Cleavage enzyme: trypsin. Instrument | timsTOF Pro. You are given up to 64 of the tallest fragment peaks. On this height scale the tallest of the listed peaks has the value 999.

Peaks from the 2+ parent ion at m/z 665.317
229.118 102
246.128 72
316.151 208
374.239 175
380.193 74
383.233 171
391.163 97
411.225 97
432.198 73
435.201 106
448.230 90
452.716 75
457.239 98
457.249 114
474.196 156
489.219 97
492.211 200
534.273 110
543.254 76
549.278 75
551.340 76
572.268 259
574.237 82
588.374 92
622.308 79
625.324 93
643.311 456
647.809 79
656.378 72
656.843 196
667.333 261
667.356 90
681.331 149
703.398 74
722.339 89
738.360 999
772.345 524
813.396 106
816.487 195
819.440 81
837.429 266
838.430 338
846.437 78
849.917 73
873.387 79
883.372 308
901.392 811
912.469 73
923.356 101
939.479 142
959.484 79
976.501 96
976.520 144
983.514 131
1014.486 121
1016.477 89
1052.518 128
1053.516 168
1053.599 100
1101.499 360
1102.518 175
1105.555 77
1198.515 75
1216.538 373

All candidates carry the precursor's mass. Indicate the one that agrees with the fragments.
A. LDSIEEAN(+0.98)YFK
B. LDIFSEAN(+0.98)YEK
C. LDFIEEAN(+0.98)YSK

(A)

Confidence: 99%
Interpreted peaks:
y(7): 901.392
y(6): 772.345
y(5): 643.311
y(10): 1216.538
y(9): 1101.499
y(7)-H2O: 883.372
y(4): 572.268
b(3): 316.151
y(8): 1014.486
y(3): 457.249
b(2): 229.118
b(4)-H2O: 411.225
b(8): 873.387
y(10)-H2O: 1198.515